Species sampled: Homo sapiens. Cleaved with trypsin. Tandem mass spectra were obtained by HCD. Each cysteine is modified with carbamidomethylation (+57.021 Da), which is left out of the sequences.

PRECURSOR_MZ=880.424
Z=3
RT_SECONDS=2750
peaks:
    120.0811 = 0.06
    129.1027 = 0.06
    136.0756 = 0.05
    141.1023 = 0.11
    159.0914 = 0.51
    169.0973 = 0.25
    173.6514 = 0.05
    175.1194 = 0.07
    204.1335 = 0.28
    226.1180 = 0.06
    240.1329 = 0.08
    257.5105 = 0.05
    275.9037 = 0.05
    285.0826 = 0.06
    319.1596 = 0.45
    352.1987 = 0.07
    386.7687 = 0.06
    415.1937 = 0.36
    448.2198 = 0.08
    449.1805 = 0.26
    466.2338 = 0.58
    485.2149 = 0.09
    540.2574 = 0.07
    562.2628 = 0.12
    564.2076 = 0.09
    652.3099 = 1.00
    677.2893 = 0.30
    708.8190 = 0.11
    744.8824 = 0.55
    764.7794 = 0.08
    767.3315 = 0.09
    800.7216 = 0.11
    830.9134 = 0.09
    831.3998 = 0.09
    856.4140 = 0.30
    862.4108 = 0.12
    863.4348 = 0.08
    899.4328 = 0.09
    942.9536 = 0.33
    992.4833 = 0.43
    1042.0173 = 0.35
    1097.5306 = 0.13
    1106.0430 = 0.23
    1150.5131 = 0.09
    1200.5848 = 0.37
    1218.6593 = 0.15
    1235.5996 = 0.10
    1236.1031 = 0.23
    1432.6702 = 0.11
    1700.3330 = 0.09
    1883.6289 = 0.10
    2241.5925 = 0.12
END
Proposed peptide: APAGMQVVSHGDERPAWLMSETLR isolated at M+1
Match probability: 55%
Not ruled out: APAGMQ[Deamidated]VVSHGDERPAWLMSETLR (35%)
A deamidated peptide is hard to tell from a heavier isotope of the unmodified one.
Species: Homo sapiens
Identified fragments (best match): {"175.1194": "y1", "744.8824": "y12^2+", "830.9134": "y14^2+", "899.4328": "y15^2+", "942.9536": "y16^2+", "992.4833": "y17^2+", "1042.0173": "y18^2+", "1106.0430": "y19^2+", "1235.5996": "y22^2+", "856.4140": "y23^3+", "169.0973": "b2", "240.1329": "b3", "1150.5131": "b12", "1097.5306": "y19-NH3^2+", "141.1023": "a2", "226.1180": "PAG internal", "485.2149": "PAGMQ internal", "159.0914": "Imm-W", "1236.1031": "y22^2+ M+1"}